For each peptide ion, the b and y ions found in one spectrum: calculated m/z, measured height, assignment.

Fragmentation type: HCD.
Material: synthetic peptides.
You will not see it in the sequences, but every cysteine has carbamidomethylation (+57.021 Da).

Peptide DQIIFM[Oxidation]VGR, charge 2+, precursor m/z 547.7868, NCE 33
175.119 : 7 <y1>
232.140 : 5 <y2>
244.093 : 100 <b2>
313.160 : 2 <y5²⁺>
331.209 : 5 <y3>
357.177 : 19 <b3>
369.702 : 1 <y6²⁺>
470.261 : 1 <b4>
478.244 : 10 <y4>
625.313 : 43 <y5>
738.397 : 47 <y6>
851.481 : 27 <y7>

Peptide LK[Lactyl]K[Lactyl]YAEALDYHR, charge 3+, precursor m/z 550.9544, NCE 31
175.119 : 100 <y1>
238.124 : 16 <y3²⁺>
257.665 : 3 <b3²⁺>
295.638 : 3 <y4²⁺>
312.178 : 7 <y2>
314.207 : 15 <b2>
339.197 : 1 <b4²⁺>
352.180 : 19 <y5²⁺>
374.716 : 11 <b5²⁺>
439.237 : 5 <b6²⁺>
474.755 : 2 <b7²⁺>
475.241 : 49 <y3>
514.324 : 57 <b3>
531.297 : 14 <b8²⁺>
569.270 : 2 <y9²⁺>
590.268 : 50 <y4>
669.328 : 26 <y10²⁺>
677.387 : 13 <b4>
703.352 : 17 <y5>
748.424 : 7 <b5>
769.386 : 6 <y11²⁺>
774.389 : 17 <y6>
877.467 : 12 <b6>
903.432 : 37 <y7>
948.504 : 13 <b7>
974.469 : 29 <y8>
1137.532 : 2 <y9>

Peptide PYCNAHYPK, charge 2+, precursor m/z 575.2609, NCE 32
147.113 : 32 <y1>
244.166 : 100 <y2>
261.123 : 27 <b2>
372.150 : 19 <b6²⁺>
407.229 : 20 <y3>
421.154 : 11 <b3>
445.203 : 7 <y7²⁺>
453.682 : 3 <b7²⁺>
526.735 : 12 <y8²⁺>
535.197 : 5 <b4>
544.288 : 9 <y4>
606.234 : 2 <b5>
729.368 : 11 <y6>
743.293 : 14 <b6>
889.398 : 43 <y7>
906.356 : 12 <b7>
1052.462 : 28 <y8>

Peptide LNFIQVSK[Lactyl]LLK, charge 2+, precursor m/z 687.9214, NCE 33
147.113 : 12 <y1>
228.134 : 100 <b2>
260.197 : 8 <y2>
373.281 : 11 <y3>
375.203 : 46 <b3>
488.287 : 4 <b4>
573.397 : 8 <y4>
660.429 : 31 <y5>
759.497 : 26 <y6>
887.556 : 57 <y7>
1000.640 : 33 <y8>
1147.708 : 22 <y9>
1261.751 : 5 <y10>

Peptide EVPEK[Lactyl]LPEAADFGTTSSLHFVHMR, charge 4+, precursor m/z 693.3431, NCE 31
175.119 : 47 <y1>
222.113 : 1 <y3²⁺>
229.118 : 73 <b2>
306.159 : 19 <y2>
326.171 : 7 <b3>
384.711 : 4 <b6²⁺>
413.711 : 8 <y6²⁺>
433.237 : 2 <b7²⁺>
443.218 : 66 <y3>
455.214 : 6 <b4>
470.253 : 6 <y7²⁺>
497.758 : 1 <b8²⁺>
507.254 : 6 <y13³⁺>
513.769 : 12 <y8²⁺>
533.277 : 16 <b9²⁺>
542.287 : 41 <y4>
557.285 : 21 <y9²⁺>
607.809 : 19 <y10²⁺>
626.309 : 1 <b11²⁺>
655.330 : 38 <b5>
658.332 : 44 <y11²⁺>
668.320 : 44 <y18³⁺>
686.843 : 100 <y12²⁺>
689.355 : 57 <y5>
760.377 : 71 <y13²⁺>
768.414 : 57 <b6>
776.718 : 20 <b21³⁺>
778.878 : 6 <b14²⁺>
815.734 : 3 <y21³⁺>
817.891 : 54 <y14²⁺>
822.404 : 71 <b22³⁺>
826.414 : 44 <y6>
829.401 : 5 <b15²⁺>
848.085 : 18 <y22³⁺>
853.409 : 37 <y15²⁺>
872.917 : 6 <b16²⁺>
888.928 : 29 <y16²⁺>
916.433 : 1 <b17²⁺>
939.498 : 11 <y7>
953.449 : 16 <y17²⁺>
972.975 : 1 <b18²⁺>
994.509 : 10 <b8>
1001.976 : 57 <y18²⁺>
1026.530 : 13 <y8>
1058.518 : 5 <y19²⁺>
1065.546 : 6 <b9>
1113.562 : 14 <y9>
1214.610 : 5 <y10>
1298.623 : 1 <b23²⁺>
1315.658 : 3 <y11>
1372.679 : 17 <y12>
1634.774 : 1 <y14>

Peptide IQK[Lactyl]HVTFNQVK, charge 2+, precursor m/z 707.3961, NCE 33
147.113 : 50 <y1>
242.150 : 40 <b2>
246.181 : 66 <y2>
374.240 : 12 <y3>
442.266 : 56 <b3>
463.758 : 3 <b7²⁺>
486.767 : 24 <y8²⁺>
488.283 : 27 <y4>
520.780 : 20 <b8²⁺>
579.325 : 37 <b4>
584.809 : 22 <b9²⁺>
586.825 : 65 <y9²⁺>
635.351 : 22 <y5>
650.854 : 10 <y10²⁺>
678.393 : 30 <b5>
736.399 : 81 <y6>
779.441 : 18 <b6>
835.467 : 71 <y7>
926.509 : 12 <b7>
972.526 : 100 <y8>
1040.552 : 30 <b8>
1168.611 : 30 <b9>
1172.642 : 62 <y9>
1267.679 : 9 <b10>

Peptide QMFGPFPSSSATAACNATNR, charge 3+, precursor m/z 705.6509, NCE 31
175.119 : 93 <y1>
231.127 : 3 <y4²⁺>
260.106 : 36 <b2>
289.162 : 15 <y2>
368.164 : 12 <y6²⁺>
390.210 : 35 <y3>
407.175 : 5 <b3>
461.247 : 29 <y4>
464.196 : 6 <b4>
525.243 : 15 <y10²⁺>
575.290 : 88 <y5>
708.317 : 52 <b6>
735.320 : 100 <y6>
806.357 : 87 <y7>
877.394 : 64 <y8>
978.442 : 64 <y9>
979.434 : 30 <b9>
1049.479 : 26 <y10>
1066.466 : 3 <b10>
1136.511 : 4 <y11>
1137.503 : 2 <b11>
1380.625 : 3 <b14>

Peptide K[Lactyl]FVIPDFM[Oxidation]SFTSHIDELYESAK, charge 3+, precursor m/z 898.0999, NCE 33
147.113 : 15 <y1>
218.150 : 7 <y2>
305.182 : 20 <y3>
348.192 : 59 <b2>
434.225 : 9 <y4>
447.260 : 100 <b3>
560.344 : 3 <b4>
597.288 : 13 <y5>
710.372 : 6 <y6>
839.415 : 7 <y7>
954.441 : 16 <y8>
960.938 : 9 <y16²⁺>
1066.978 : 35 <y18²⁺>
1123.520 : 9 <y19²⁺>
1204.584 : 13 <y10>
1291.616 : 11 <y11>
1392.664 : 17 <y12>
1539.733 : 3 <y13>
1626.765 : 9 <y14>

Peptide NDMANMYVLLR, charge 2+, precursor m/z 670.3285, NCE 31
175.119 : 41 <y1>
230.077 : 100 <b2>
288.203 : 19 <y2>
361.118 : 52 <b3>
397.733 : 1 <y6²⁺>
401.287 : 31 <y3>
432.155 : 8 <b4>
454.755 : 1 <y7²⁺>
500.355 : 27 <y4>
546.198 : 4 <b5>
555.794 : 1 <y9²⁺>
663.419 : 61 <y5>
677.238 : 2 <b6>
794.459 : 36 <y6>
840.302 : 1 <b7>
908.502 : 70 <y7>
979.539 : 83 <y8>
1110.580 : 30 <y9>
1165.538 : 1 <b10>
1225.607 : 3 <y10>

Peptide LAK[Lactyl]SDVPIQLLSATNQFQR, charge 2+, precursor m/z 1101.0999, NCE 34
175.119 : 10 <y1>
185.128 : 2 <b2>
303.178 : 3 <y2>
385.245 : 23 <b3>
450.246 : 3 <y3>
578.305 : 2 <y4>
587.304 : 9 <b5>
686.372 : 3 <b6>
692.347 : 2 <y5>
793.395 : 8 <y6>
864.432 : 8 <y7>
951.464 : 24 <y8>
1064.548 : 20 <y9>
1177.632 : 16 <y10>
1305.691 : 11 <y11>
1418.775 : 5 <y12>
1515.828 : 100 <y13>
1614.896 : 8 <y14>
1729.923 : 5 <y15>
1816.955 : 7 <y16>

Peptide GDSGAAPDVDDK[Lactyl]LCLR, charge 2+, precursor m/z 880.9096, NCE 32
173.056 : 5 <b2>
175.119 : 100 <y1>
260.088 : 23 <b3>
288.203 : 19 <y2>
317.109 : 9 <b4>
388.146 : 61 <b5>
459.183 : 89 <b6>
561.318 : 15 <y4>
761.434 : 3 <y5>
1302.636 : 6 <y10>